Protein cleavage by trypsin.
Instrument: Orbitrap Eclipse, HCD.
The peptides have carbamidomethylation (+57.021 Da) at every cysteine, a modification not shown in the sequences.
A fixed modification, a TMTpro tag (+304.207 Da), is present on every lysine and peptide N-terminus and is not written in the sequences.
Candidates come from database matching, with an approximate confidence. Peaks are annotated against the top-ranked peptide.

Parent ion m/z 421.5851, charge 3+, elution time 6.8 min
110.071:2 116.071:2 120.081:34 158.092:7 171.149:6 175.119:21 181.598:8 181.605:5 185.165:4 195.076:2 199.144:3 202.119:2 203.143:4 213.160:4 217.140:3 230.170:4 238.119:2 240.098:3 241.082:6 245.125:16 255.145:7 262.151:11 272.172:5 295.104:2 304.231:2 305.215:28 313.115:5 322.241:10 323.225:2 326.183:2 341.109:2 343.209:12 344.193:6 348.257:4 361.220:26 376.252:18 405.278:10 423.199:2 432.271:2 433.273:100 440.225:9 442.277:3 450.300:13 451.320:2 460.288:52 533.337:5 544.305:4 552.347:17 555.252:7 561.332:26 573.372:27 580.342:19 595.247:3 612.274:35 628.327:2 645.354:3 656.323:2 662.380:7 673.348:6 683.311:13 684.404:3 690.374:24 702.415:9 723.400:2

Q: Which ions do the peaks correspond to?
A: y1+ = 175.119, y2+ = 262.151, y3+ = 361.220, y4+ = 460.288, y5+ = 573.372, y6+ = 702.415, b1+ = 433.273, b2+ = 561.332, b3+ = 690.374, y1-NH3+ = 158.092, y2-NH3+ = 245.125, y3-H2O+ = 343.209, y3-NH3+ = 344.193, y4-H2O+ = 442.277, y6-H2O+ = 684.404, b2-NH3+ = 544.305, b3-NH3+ = 673.348, a1+ = 405.278, a2+ = 533.337, a3+ = 662.380, VV-CO internal = 171.149, IV-CO internal = 185.165, VV internal = 199.144, IV internal = 213.160, whole tag = 305.215

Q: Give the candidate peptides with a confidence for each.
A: QQEIVVSR
Assignment confidence: secure, 99%
Could also be: none in contention

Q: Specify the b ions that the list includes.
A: b1, b2 and b3.

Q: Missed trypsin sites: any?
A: No missed cleavages.